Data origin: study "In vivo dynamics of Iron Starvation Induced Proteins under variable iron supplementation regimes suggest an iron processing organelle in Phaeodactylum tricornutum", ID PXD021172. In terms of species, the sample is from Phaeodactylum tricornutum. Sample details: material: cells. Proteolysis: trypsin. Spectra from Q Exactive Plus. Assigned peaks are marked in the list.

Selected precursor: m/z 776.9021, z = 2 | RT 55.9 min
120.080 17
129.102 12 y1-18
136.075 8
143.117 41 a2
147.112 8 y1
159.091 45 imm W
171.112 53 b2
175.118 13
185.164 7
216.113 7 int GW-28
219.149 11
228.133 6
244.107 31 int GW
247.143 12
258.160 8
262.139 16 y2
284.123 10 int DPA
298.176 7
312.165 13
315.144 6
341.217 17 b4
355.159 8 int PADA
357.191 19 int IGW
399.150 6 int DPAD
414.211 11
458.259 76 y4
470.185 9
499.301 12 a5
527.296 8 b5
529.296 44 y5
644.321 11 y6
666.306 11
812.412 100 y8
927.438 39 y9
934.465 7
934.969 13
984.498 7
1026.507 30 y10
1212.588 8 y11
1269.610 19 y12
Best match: AVIGWVDPADAPVDK
Reliability: 99%
Other possibilities: -
Molecular formula: C71H109N17O22 | Calculated mass: 1551.7933 Da | Error: -2.4 ppm | Share of listed intensity explained: 79% | Backbone bonds with an ion: 11 of 14 | Organism: Phaeodactylum tricornutum | Observed mass: 1551.790 Da | Residues whose order the peaks leave open: A1-V2, P8-A9, P12-V13